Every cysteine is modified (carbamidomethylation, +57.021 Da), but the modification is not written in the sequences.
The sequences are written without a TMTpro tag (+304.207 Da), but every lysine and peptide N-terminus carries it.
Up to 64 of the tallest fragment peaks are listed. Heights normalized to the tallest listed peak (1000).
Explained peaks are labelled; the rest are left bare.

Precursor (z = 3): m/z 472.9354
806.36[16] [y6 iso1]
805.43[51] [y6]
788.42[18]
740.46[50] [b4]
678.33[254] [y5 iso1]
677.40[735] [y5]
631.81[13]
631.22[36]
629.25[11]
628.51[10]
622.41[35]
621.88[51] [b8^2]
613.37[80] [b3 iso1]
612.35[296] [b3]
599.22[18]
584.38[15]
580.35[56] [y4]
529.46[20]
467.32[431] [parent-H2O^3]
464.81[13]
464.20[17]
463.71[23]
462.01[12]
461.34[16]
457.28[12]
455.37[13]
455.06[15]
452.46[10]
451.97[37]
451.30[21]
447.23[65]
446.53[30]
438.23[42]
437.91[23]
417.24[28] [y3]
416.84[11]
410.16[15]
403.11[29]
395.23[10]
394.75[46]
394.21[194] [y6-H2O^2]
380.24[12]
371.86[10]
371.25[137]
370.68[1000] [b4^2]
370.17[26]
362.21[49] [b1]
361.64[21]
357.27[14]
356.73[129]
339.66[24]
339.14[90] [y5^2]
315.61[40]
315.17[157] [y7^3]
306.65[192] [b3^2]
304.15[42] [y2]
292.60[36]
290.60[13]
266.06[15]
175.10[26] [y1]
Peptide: GLHQPYLER
Certainty: 99%
Could also be: none in contention
PTMs: only the fixed ones | Formula: C58[13C]7H102N16[15N]2O17 | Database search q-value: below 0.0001 | From protein: Transcriptional regulator, GntR family (KY5_1146c, A0A291Q3W4) | Protein's organism: Streptomyces formicae | Observed mass: 1415.784 Da

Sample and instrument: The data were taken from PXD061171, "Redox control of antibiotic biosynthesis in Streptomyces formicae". The origin of the sample is Streptomyces formicae. Conditions of this sample: material: whole-cell biomass; medium: SFM agar; time: 5 days growth. The protease used was trypsin. The mass spectrometer used was Orbitrap Eclipse, with CID as the fragmentation method. Fragment masses are of low resolution, good to about 0.5 m/z.